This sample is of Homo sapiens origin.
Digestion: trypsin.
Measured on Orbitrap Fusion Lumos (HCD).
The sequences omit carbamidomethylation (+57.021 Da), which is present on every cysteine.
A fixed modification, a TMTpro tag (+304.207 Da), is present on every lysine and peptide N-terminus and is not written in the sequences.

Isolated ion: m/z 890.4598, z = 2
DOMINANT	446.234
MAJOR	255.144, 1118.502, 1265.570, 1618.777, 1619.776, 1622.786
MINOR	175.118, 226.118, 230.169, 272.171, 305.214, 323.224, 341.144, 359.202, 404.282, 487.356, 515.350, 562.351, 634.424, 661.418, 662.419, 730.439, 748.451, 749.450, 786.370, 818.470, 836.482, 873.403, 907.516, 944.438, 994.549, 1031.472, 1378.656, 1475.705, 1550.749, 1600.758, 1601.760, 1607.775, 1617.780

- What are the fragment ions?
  {"y1+": 175.118, "PQ internal": 226.118, "y2-NH3+": 255.144, "y2+": 272.171, "whole tag": 305.214, "PQD internal": 341.144, "y3+": 359.202, "y4+": 446.234, "a2+": 487.356, "b2+": 515.350, "a3+": 634.424, "b3+": 662.419, "b4+": 749.450, "y7+": 786.370, "b5-H2O+": 818.470, "b5+": 836.482, "y8+": 873.403, "b6+": 907.516, "y9+": 944.438, "b7+": 994.549, "y10+": 1031.472, "y11+": 1118.502, "y12+": 1265.570, "y13+": 1378.656}

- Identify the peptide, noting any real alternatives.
  PLFSSASPQDSSPR, firm, 99%

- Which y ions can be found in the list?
  y1, y2, y3, y4, y7, y8, y9, y10, y11, y12 and y13.

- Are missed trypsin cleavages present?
  None.

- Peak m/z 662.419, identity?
  The peak at m/z 662.419 is b3+: the first 3 residues (PLF), charge 1+.

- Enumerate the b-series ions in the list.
  b2, b3, b4, b5, b6 and b7.